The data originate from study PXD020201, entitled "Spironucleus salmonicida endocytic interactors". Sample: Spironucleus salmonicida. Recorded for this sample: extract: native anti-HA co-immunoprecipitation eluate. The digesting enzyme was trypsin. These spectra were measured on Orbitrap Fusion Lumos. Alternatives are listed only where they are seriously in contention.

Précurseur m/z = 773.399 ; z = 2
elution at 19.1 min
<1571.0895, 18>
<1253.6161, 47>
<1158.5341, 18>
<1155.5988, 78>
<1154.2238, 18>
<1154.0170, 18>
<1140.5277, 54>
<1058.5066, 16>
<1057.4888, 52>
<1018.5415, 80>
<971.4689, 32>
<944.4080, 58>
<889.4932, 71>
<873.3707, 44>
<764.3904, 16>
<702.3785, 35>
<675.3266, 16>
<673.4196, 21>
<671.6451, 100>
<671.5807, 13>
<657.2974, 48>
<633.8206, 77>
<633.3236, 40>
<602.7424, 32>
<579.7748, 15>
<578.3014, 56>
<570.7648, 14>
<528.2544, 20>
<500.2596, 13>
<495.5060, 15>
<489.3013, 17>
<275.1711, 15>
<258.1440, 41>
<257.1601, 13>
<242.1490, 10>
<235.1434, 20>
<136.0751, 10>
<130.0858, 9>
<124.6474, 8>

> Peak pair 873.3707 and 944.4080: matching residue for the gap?
The interval measures 71.0373 and matches alanine (A), residue mass 71.0371.

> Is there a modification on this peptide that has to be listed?
No, none to report.

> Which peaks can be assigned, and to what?
275.1711 [y2 +QK] | 489.3013 [y4 +TI] | 673.4196 [y6 +AL] | 889.4932 [y8 +TD] | 1018.5415 [y9 +E] | 1155.5988 [y10 +H] | 578.3014 [y10++] | 528.2544 [b4] | 657.2974 [b5 +E] | 873.3707 [b7 +TD] | 944.4080 [b8 +A] | 1057.4888 [b9 +L] | 1158.5341 [b10 +T] | 579.7748 [b10++] | 130.0858 [y1-NH3] | 257.1601 [y2-H2O] | 258.1440 [y2-NH3] | 633.3236 [y11-H2O++] | 633.8206 [y11-NH3++] | 1140.5277 [b10-H2O] | 570.7648 [b10-H2O++] | 1253.6161 [b11-H2O] | 235.1434 [a2] | 500.2596 [a4] | 764.3904 [prec-H2O++] | 242.1490 [int. IQ] | 136.0751 [imm Y]

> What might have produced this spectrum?
YVQHETDALTIQK (0.99)